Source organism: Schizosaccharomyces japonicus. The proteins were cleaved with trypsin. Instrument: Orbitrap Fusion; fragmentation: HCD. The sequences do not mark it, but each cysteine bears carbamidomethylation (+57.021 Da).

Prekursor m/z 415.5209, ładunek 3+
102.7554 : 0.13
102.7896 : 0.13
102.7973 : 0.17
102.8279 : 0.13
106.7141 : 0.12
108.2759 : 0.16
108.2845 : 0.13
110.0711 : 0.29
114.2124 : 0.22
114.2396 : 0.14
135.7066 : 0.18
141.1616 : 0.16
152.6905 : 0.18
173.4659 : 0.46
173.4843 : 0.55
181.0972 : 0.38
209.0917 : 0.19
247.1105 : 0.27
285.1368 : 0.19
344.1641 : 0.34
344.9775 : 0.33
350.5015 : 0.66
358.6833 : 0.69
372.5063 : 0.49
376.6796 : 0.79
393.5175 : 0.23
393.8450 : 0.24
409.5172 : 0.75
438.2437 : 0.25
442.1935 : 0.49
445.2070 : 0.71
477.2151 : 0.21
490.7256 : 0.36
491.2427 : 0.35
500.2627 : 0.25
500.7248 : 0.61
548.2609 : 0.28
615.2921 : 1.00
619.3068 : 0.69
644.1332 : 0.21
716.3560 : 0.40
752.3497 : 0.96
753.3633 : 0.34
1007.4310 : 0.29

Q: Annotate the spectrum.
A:
| m/z | ion |
|---|---|
| 110.0711 | immonium H |
| 209.0917 | b2-18 |
| 247.1105 | y2 |
| 344.1641 | y3 |
| 372.5063 | y9^3 |
| 376.6796 | y6^2 |
| 409.5172 | p-18^3 |
| 442.1935 | b7-18^2 |
| 445.2070 | y7^2 |
| 490.7256 | b8-18^2 |
| 500.2627 | y4 |
| 500.7248 | y8-18^2 |
| 615.2921 | y5 |
| 752.3497 | y6 |

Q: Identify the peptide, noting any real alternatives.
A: EPEHHDRPPM, probability 99%